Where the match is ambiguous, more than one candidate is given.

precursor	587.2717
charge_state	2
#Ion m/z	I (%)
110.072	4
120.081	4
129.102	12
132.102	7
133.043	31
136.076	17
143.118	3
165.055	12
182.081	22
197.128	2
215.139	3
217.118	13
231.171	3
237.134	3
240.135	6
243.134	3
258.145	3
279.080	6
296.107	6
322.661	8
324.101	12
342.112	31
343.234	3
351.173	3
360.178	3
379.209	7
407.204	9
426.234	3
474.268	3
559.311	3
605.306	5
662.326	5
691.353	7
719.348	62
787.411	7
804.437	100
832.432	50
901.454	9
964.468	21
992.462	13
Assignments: 133.043 = Imm-C(cam), 136.076 = Imm-Y, 182.081 = y(1), 322.661 = b(6)-H2O^2+, 324.101 = y(2)-H2O, 342.112 = y(2), 351.173 = b(7)-H2O^2+, 360.178 = b(7)^2+, 379.209 = a(3), 407.204 = b(3), 426.234 = int PTGGL, 605.306 = b(5), 662.326 = b(6), 691.353 = a(7), 719.348 = b(7), 804.437 = a(8), 832.432 = b(8), 964.468 = a(9), 992.462 = b(9)
Plausible peptides:
- RSYPTGGLC(cam)Y: 99%
Calculated mass: 1172.5284 Da; Mass error: +0.3 ppm; Bonds covered: 6 of 9; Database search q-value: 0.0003; From protein: Translocon Sec61/SecY plug domain-containing protein (sec-61.a, O18239); Observed mass: 1172.529 Da; Stretches of unproven order: R1-Y3, P4-T5

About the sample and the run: The sample comes from Caenorhabditis elegans. Recorded for this sample: strain: syp-4::ha(ie29); gfp::cosa-1(meIs8); genotype: HA-tagged SYP-4, GFP-tagged COSA-1; material: meiotic nuclei from germline; time: young adult (48 hours after L1); medium: peptone-enriched nematode growth medium with E. coli OP50; treatment: bait: anti-HA antibody (SYP-4::HA); extract: anti-HA immunoprecipitation, in-gel digestion. The proteins had been digested by chymotrypsin.